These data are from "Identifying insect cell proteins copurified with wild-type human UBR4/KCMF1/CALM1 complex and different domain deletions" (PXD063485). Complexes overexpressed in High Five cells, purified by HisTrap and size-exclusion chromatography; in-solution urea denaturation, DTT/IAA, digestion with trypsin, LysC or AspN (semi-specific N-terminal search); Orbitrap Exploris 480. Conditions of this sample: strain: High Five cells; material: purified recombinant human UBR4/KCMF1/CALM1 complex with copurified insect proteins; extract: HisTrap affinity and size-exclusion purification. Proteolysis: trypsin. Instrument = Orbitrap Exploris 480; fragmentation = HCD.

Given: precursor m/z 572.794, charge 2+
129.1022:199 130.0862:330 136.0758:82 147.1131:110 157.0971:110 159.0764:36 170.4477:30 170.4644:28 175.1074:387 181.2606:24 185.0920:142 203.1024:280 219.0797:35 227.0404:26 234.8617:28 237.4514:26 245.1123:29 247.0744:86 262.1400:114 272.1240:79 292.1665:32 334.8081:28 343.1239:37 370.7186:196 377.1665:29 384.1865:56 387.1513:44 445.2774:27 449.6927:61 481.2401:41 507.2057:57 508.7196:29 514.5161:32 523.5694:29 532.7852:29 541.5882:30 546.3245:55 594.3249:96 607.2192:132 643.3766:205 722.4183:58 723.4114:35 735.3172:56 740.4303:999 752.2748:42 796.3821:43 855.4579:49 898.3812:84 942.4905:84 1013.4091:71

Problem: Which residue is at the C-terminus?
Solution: Lysine (K).

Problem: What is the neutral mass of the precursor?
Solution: 1143.573 Da, where the mass equals 2 times (m/z − 1.00728).

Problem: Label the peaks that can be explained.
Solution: y1-H2O at 129.10 | y1-NH3 at 130.09 | y1 at 147.11 | a2 at 175.11 | b2-H2O at 185.09 | b2 at 203.10 | a3 at 262.14 | b3-H2O at 272.12 | y7++ at 370.72 | int(PTAN) at 384.19 | b4-H2O at 387.15 | y4 at 445.28 | int(PPTAN) at 481.24 | y5 at 546.32 | int(PPTANI) at 594.32 | y6 at 643.38 | y7-H2O at 722.42 | y7 at 740.43 | y8 at 855.46 | y9 at 942.49

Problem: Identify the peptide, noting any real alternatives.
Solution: TTSDPPTANIK (confidence 0.99)

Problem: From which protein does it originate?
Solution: Nucleoprotein TPR (LOC113495827, A0A7E5VQQ7), residues 1677 to 1687.

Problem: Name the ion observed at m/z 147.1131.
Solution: The annotation at m/z 147.1131 is y1, which stands for the last residue (K), charge 1+.

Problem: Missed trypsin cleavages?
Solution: Zero missed sites.

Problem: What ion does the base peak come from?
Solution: m/z 740.4303 = y7; the last 7 residues (PPTANIK), charge 1+.